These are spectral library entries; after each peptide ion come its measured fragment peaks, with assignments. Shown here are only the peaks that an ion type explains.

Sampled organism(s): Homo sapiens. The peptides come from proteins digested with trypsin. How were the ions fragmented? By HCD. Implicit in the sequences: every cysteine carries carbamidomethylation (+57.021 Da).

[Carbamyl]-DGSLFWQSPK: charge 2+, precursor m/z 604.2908
101.071	100	Q immonium
120.081	409	F immonium
129.102	297	y1-H2O
130.086	169	y1-NH3
131.045	303	a1
145.061	74	internal GS
147.113	357	y1
157.097	146	internal SP-CO
159.040	438	b1
159.092	295	W immonium
173.128	173	internal SL-CO
185.092	84	internal SP
201.124	69	internal SL
216.062	301	b2
216.098	133	internal QS
226.155	168	y2-H2O
244.166	784	y2
275.099	228	a3
285.083	999	b3-H2O
303.094	395	b3
306.160	172	internal FW-CO
313.187	84	y3-H2O
315.146	186	internal WQ
331.198	955	y3
334.155	293	internal FW
398.167	321	b4-H2O
402.178	127	internal WQS
416.179	86	b4
441.245	160	y4-H2O
442.230	266	y4-NH3
459.257	223	y4
462.214	159	internal FWQ
627.325	81	y5-H2O
645.336	552	y5
774.399	79	y6-H2O
792.406	732	y6
905.490	142	y7
P(correct): 0.99

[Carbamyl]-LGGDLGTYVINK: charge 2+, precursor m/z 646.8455
115.050	35	internal GG
129.102	999	a1
130.086	90	y1-NH3
136.076	111	Y immonium
143.118	34	internal LG-CO
147.113	194	y1
157.097	316	b1
171.113	136	internal LG
214.119	115	b2
228.134	97	internal IN
230.077	110	internal GGD
235.144	44	internal YV-CO
244.129	94	y2-NH3
261.156	405	y2
263.139	38	internal YV
265.119	51	internal TY
304.129	162	internal GTY-H2O
322.140	93	internal GTY
343.161	344	internal GGDL
357.212	34	y3-NH3
364.186	40	internal TYV
374.240	272	y3
386.167	140	b4
421.208	107	internal GTYV
473.308	123	y4
636.372	67	y5
737.421	37	y6
776.429	34	y7-H2O
794.442	194	y7
907.530	48	y8
1136.598	65	y11
P(correct): 0.99